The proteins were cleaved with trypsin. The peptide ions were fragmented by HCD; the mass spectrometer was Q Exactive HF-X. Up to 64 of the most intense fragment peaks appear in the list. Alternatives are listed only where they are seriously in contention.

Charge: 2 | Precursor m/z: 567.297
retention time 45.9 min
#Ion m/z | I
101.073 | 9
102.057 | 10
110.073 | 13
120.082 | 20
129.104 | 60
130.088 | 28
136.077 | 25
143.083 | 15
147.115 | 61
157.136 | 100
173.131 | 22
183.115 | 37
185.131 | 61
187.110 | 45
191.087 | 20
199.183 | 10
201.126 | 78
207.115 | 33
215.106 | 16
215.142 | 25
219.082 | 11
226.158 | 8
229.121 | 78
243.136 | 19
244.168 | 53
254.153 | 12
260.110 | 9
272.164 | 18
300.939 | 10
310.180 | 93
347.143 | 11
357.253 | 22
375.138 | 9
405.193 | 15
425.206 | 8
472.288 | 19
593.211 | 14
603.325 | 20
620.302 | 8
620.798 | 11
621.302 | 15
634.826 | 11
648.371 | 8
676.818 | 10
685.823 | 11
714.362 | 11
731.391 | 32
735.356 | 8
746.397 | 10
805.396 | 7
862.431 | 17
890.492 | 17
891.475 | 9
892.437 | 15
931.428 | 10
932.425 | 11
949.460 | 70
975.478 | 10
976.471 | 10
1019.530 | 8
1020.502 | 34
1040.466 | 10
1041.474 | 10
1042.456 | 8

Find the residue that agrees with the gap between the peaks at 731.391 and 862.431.
The spacing of 131.040 matches methionine (M), whose residue mass is 131.040.

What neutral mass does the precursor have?
The expression (m/z − 1.00728) × 2 evaluates to 1132.579 Da.

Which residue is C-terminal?
Lysine, i.e. K.

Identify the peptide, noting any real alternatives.
LASMQMDLPK
Certainty: very high

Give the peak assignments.
101.073 Q immonium; 129.104 y1-H2O; 130.088 y1-NH3; 147.115 y1; 157.136 a2; 185.131 b2; 226.158 y2-H2O; 244.168 y2; 254.153 b3-H2O; 272.164 b3; 347.143 SMQ internal; 357.253 y3; 375.138 QMD internal; 472.288 y4; 603.325 y5; 714.362 y6-NH3; 731.391 y6; 862.431 y7; 932.425 y8-NH3; 949.460 y8; 1020.502 y9

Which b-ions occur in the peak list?
b2 and b3.

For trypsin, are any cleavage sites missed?
No.

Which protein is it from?
Alpha-galactosidase (KII88_02205, A0AB35FY71, Leuconostoc gelidum), residues 182 to 191 (not unique: other genes encoding it, 1).